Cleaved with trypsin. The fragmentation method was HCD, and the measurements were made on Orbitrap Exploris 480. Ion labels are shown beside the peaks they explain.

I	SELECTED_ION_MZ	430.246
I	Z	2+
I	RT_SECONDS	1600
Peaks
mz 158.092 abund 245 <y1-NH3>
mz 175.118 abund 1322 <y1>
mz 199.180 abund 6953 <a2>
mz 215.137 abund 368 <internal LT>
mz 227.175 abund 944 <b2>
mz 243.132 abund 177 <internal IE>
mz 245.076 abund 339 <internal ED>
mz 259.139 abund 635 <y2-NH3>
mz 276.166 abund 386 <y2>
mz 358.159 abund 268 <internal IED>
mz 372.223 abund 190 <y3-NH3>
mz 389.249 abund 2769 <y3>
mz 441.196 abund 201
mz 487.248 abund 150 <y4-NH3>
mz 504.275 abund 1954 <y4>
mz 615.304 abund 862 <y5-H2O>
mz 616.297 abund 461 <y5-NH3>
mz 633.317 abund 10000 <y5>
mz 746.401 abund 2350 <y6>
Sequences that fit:
1) LIEDLTR | 99%
Chemical formula: C37H66N10O13
Theoretical neutral mass: 858.4811 Da
Intensity explained: 99%
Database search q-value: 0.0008
Observed mass: 858.477 Da
Order not fixed by the main ion series: none